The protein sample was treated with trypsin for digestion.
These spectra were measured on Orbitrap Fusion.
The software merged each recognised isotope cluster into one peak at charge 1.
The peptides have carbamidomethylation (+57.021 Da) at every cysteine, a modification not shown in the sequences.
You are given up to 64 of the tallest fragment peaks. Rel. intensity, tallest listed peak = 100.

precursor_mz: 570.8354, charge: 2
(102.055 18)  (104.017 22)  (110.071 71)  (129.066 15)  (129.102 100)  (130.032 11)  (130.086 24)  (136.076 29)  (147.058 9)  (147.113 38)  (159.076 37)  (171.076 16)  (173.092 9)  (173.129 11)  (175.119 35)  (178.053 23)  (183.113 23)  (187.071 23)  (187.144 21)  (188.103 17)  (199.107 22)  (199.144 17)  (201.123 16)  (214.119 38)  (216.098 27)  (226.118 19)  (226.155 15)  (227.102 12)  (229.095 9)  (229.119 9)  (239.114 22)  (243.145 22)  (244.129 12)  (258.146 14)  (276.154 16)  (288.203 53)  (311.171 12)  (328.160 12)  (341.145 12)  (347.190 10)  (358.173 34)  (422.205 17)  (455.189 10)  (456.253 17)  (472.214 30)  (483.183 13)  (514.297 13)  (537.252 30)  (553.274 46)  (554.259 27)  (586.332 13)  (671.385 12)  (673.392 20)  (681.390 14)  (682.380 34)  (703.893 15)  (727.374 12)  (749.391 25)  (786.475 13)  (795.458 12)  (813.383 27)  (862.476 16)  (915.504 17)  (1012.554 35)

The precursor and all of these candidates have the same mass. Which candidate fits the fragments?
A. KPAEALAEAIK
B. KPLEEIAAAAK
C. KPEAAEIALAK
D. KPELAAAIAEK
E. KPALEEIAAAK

Candidate D, KPELAAAIAEK.

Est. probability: 99%
Labelled peaks:
| m/z | ion |
|---|---|
| 102.055 | imm(E) |
| 129.102 | y1-H2O |
| 130.086 | y1-NH3 |
| 147.113 | y1 |
| 226.155 | b2 |
| 258.146 | y2-H2O |
| 276.154 | y2 |
| 347.190 | y3 |
| 514.297 | y5-NH3 |
| 673.392 | y7 |
| 681.390 | b7 |
| 786.475 | y8 |
| 915.504 | y9 |
| 1012.554 | y10 |